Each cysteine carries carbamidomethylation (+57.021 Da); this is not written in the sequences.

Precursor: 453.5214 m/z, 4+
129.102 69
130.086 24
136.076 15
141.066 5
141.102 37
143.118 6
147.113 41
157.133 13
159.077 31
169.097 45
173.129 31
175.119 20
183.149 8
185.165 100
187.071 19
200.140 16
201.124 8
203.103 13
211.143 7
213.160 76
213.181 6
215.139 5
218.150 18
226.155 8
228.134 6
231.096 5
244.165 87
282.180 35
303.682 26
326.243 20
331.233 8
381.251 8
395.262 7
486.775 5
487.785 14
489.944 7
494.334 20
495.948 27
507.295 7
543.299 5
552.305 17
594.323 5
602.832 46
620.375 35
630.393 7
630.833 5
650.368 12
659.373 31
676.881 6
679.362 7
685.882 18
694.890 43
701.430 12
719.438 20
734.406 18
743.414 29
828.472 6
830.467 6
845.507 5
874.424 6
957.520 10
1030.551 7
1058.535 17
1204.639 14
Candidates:
1. LVIPALTEETRKELAK	0.99
Modified residues: none | Chemical formula: C81H143N21O25 | Matched intensity: 66% | Cleavages seen: 10 of 15 | Precursor neutral mass: 1810.056 Da | Order taken from the database: L1-V2, E9-E13
Assignments: 185.165 -> a_2 | 213.160 -> b_2 | 129.102 -> y_1-H2O | 602.832 -> y_10++ | 169.097 -> internal PA | 694.890 -> y_12++ | 147.113 -> y_1 | 141.102 -> internal PA-CO | 282.180 -> internal IPA | 659.373 -> y_11++ | 743.414 -> y_13++ | 495.948 -> y_13+++ | 130.086 -> y_1-NH3 | 326.243 -> b_3 | 494.334 -> b_5 | 734.406 -> y_13-H2O++ | 218.150 -> y_2 | 685.882 -> y_12-H2O++ | 552.305 -> y_9++ | 200.140 -> y_2-H2O | 487.785 -> y_8++ | 1204.639 -> y_10 | 203.103 -> internal TE-CO | 650.368 -> y_11-H2O++ | 183.149 -> internal IP-CO | 381.251 -> internal VIPA | 331.233 -> y_3 | 201.124 -> y_2-NH3 | 211.143 -> internal IP | 395.262 -> internal IPAL | 543.299 -> y_9-H2O++ | 215.139 -> internal LT | 231.096 -> internal TE | 594.323 -> y_10-NH3++

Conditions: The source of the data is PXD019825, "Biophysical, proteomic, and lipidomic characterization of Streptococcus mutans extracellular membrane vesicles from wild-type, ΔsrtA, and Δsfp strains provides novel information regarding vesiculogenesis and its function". The sample originates from Streptococcus mutans serotype C. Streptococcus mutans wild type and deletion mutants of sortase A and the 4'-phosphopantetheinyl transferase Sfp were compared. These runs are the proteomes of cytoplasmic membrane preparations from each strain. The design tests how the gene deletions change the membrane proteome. Experimental condition: material: cytoplasmic membrane; medium: Terleckyj defined medium; genotype: wild type. The digest was prepared with trypsin. Instrument: Q Exactive HF.